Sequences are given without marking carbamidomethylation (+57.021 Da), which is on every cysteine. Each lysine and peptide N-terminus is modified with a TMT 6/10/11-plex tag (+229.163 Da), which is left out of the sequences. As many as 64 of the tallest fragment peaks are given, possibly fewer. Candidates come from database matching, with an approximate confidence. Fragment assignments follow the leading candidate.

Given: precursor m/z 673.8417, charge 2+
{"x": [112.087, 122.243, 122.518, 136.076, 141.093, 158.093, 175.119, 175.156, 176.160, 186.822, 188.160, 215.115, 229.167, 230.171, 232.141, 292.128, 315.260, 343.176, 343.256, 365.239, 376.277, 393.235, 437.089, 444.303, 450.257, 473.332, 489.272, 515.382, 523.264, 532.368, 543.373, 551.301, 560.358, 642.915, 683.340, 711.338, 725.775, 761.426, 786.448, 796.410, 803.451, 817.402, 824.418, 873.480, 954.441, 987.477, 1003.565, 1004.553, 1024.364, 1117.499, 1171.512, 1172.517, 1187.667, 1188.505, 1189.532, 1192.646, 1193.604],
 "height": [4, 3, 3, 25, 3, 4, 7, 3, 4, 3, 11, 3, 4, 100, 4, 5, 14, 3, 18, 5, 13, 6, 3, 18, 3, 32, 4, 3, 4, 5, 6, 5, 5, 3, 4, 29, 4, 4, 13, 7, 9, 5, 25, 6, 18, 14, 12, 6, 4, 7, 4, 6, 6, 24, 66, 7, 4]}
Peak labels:
| m/z | ion |
|---|---|
| 175.119 | y1 +R |
| 232.141 | y2 +G |
| 523.264 | y4 +YQ |
| 954.441 | y8 |
| 393.235 | b1 +Y |
| 450.257 | b2 +G |
| 551.301 | b3 +T |
| 711.338 | b4 +C |
| 824.418 | b5 +I |
| 987.477 | b6 +Y |
| 158.093 | y1-NH3 |
| 215.115 | y2-NH3 |
| 343.176 | y3-NH3 |
| 365.239 | a1 |
| 683.340 | a4 |
| 112.087 | immonium R-NH3 |
| 136.076 | immonium Y |
| 230.171 | cleaved tag |
Suggested sequence: YGTCIYQGR - confident, 99%
Theoretical neutral mass: 1345.6652 Da
Intensity explained: 43%
Residues whose order the peaks leave open: none

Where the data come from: Origin (species): Homo sapiens. Conditions of this sample: run type: fraction series; material: synovial tissue; mixed groups: rheumatoid arthritis pools and osteoarthritis pools; extract: high pH reversed-phase peptide fraction. Proteins were subjected to digestion with trypsin. Which instrument and fragmentation? Q Exactive and HCD.